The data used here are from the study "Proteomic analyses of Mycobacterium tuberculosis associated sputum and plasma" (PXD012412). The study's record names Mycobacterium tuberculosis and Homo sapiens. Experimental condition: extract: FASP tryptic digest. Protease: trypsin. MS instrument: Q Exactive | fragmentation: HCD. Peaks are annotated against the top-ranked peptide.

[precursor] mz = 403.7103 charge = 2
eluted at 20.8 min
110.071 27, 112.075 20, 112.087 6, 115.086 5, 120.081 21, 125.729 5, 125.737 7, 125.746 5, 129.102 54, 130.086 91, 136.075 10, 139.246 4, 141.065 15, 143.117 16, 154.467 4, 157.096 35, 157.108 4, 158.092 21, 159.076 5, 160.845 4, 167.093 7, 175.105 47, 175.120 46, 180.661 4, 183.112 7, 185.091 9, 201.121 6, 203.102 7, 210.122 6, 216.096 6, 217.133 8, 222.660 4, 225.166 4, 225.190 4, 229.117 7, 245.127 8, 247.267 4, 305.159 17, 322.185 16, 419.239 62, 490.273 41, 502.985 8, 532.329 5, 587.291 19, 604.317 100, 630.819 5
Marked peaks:
m/z 175.120: y1
m/z 322.185: y2
m/z 419.239: y3
m/z 490.273: y4
m/z 604.317: y5
m/z 203.102: b2
m/z 157.108: y1-H2O
m/z 158.092: y1-NH3
m/z 305.159: y2-NH3
m/z 587.291: y5-NH3
m/z 185.091: b2-H2O
m/z 175.105: a2
m/z 216.096: int TN
m/z 217.133: int PF-CO
m/z 245.127: int PF
m/z 112.087: R-NH3 immonium
m/z 120.081: F immonium
Best hit: TTNAPFR (0.99)
Molecular formula: C35H55N11O11
Theoretical neutral mass: 805.4083 Da
Mass error: -2.7 ppm
Explained intensity: 54%
Bonds covered: 5 of 6
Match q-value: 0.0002
Protein match: Leukocyte elastase inhibitor (SERPINB1, P30740)
Location: 180-186
Species: Homo sapiens
Precursor neutral mass: 805.406 Da
Cleavage: one end was not made by the enzyme